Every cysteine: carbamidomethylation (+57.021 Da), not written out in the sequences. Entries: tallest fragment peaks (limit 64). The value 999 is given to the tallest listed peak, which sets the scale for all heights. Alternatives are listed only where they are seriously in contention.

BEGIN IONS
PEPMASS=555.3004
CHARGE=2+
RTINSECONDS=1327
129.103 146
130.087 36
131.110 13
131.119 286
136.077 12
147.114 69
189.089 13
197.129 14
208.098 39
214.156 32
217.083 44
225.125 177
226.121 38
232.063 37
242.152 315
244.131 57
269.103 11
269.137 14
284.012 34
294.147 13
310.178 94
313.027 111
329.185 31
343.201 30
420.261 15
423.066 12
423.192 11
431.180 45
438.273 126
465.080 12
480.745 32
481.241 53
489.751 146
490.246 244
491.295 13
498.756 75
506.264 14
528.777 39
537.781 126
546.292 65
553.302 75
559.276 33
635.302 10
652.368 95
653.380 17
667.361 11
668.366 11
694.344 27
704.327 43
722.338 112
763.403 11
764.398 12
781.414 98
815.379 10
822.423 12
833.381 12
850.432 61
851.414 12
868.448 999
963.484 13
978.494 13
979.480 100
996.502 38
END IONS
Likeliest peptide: LQSEVDKYK
Estimated confidence: confident
Chemical formula: C49H80N12O17
Monoisotopic mass: 1108.5764 Da
Precursor mass error: +8.8 ppm
Intensity explained: 73%
Bond coverage: 8 of 8
Neutral mass: 1108.586 Da
What each peak is:
- 129.103: y1-H2O
- 130.087: y1-NH3
- 136.077: Y immonium
- 147.114: y1
- 189.089: internal SE-CO
- 214.156: a2
- 217.083: internal SE
- 225.125: b2-NH3
- 242.152: b2
- 244.131: internal DK
- 310.178: y2
- 329.185: b3
- 343.201: internal VDK
- 420.261: y3-H2O
- 431.180: internal SEVD
- 438.273: y3
- 489.751: y8-H2O(2+)
- 490.246: y8-NH3(2+)
- 498.756: y8(2+)
- 506.264: internal VDKY
- 546.292: precursor-H2O(2+)
- 553.302: y4
- 652.368: y5
- 763.403: y6-H2O
- 781.414: y6
- 850.432: y7-H2O
- 851.414: y7-NH3
- 868.448: y7
- 963.484: b8
- 978.494: y8-H2O
- 979.480: y8-NH3
- 996.502: y8

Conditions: Species of origin: Homo sapiens. The peptides result from digestion with trypsin. Precursors were fragmented using HCD.